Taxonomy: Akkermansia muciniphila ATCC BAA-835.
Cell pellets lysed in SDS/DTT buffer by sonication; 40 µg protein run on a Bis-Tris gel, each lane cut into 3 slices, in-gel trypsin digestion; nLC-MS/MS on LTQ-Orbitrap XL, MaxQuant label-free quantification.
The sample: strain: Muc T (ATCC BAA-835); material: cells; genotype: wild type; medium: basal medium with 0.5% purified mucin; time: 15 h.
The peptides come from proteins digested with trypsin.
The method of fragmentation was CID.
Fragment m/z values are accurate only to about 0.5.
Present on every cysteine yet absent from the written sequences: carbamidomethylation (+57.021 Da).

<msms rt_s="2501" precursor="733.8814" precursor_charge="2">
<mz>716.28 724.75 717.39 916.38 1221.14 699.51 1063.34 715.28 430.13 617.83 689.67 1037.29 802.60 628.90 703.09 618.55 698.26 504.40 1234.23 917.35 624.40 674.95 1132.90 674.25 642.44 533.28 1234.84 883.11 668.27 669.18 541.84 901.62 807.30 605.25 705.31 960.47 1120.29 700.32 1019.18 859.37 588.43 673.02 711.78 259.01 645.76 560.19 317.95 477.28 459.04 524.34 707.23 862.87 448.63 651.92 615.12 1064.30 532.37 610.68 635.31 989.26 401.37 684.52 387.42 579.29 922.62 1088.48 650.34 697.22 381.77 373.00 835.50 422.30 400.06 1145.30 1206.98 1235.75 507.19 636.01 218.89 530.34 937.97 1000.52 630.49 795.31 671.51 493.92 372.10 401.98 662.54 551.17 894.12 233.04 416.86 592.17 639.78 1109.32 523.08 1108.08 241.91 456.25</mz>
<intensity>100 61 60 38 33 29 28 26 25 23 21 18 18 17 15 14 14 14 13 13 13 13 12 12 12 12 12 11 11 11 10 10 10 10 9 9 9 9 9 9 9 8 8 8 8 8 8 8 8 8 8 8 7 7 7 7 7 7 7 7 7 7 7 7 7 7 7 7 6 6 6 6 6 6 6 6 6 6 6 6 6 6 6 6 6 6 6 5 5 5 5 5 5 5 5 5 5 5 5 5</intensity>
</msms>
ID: MTGGGFGGCIVALVK, almost certain, 99%
PTMs: only the fixed ones
Calculated mass: 1465.7421 Da
Mass error: +4.2 ppm
Bond coverage: 9 of 14
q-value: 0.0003
Protein match: Galactokinase (Amuc_0969, B2UQR6)
Taxon: Akkermansia muciniphila
Measured neutral mass: 1465.748 Da
Order taken from the database: G8-C9, I10-V11, A12-L13, V14-K15
Peak labels: {"233.04": "b2", "430.13": "y4", "523.08": "a6", "551.17": "b6", "617.83": "y13++", "624.40": "y6-H2O", "642.44": "y6", "668.27": "y14++", "724.75": "p-H2O++", "859.37": "y8", "916.38": "y9", "917.35": "y9 isotope", "1019.18": "b11-H2O", "1037.29": "b11", "1063.34": "y10", "1064.30": "y10 isotope", "1120.29": "y11", "1221.14": "b13"}